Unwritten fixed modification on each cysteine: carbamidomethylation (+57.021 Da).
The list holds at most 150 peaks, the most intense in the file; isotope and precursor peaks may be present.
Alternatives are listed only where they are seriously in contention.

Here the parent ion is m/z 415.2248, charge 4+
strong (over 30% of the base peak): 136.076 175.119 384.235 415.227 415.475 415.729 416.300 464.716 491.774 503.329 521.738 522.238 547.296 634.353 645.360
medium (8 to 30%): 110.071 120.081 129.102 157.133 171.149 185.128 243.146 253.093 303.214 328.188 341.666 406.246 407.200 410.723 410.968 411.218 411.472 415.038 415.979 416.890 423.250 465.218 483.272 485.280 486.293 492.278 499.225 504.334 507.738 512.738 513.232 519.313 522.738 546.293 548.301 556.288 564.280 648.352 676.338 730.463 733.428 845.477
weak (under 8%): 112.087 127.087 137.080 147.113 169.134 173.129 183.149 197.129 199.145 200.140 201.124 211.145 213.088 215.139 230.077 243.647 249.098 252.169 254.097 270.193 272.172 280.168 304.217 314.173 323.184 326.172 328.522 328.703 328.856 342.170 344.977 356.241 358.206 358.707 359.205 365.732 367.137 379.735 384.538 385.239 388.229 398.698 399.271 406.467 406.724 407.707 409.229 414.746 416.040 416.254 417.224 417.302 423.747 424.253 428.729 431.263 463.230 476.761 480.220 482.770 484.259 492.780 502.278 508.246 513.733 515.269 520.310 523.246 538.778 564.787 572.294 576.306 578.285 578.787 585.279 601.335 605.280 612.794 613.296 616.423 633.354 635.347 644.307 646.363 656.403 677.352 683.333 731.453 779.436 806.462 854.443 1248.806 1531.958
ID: RLNYEHDNISLKR - 0.99
Modifications: none; Formula: C71H116N24O22; Mass error: +0.3 ppm; Protein match: U3 small nucleolar RNA-associated protein 4 homolog (UTP4, Q969X6)
Ions assigned: 175.119 (y1 +R); 303.214 (y2 +K); 503.329 (y4 +SL); 252.169 (y4^2); 616.423 (y5 +I); 730.463 (y6 +N); 365.732 (y6^2); 845.477 (y7 +D); 423.250 (y7^2); 491.774 (y8^2 +H); 328.188 (y8^3); 556.288 (y9^2 +E); 270.193 (b2 +RL); 384.235 (b3 +N); 547.296 (b4 +Y); 676.338 (b5 +E); 407.200 (b6^2 +H); 464.716 (b7^2 +D); 521.738 (b8^2 +N); 578.285 (b9^2 +I); 399.271 (y3-17); 200.140 (y3-17^2); 482.770 (y8-18^2); 127.087 (b2-17^2); 512.738 (b8-18^2); 513.232 (b8-17^2); 612.794 (b10-18^2); 356.241 (a3); 410.723 (p-18^4); 410.968 (p-17^4); 415.227 (p^4); 173.129 (internal IS-28); 201.124 (internal IS); 230.077 (internal DN); 253.093 (internal HD); 367.137 (internal HDN); 480.220 (internal HDNI); 110.071 (immonium H); 112.087 (immonium R-17); 136.076 (immonium Y); 137.080 (immonium Y+i); 254.097 (internal HD+i); 304.217 (y2+i); 328.522 (y8^3+i); 328.856 (y8^3+2i); 385.239 (b3+i); 411.218 (p-17^4+i); 411.472 (p-17^4+2i); 415.475 (p^4+i); 415.729 (p^4+2i); 415.979 (p^4+3i); 423.747 (y7^2+i); 424.253 (y7^2+2i); 465.218 (b7^2+i); 492.278 (y8^2+i); 492.780 (y8^2+2i); 504.334 (y4+i); 513.733 (b8-17^2+i); 522.238 (b8^2+i); 522.738 (b8^2+2i); 548.301 (b4+i); 578.787 (b9^2+i); 613.296 (b10-18^2+i)

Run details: The sample analysed here came from Homo sapiens. Dissociation method: HCD.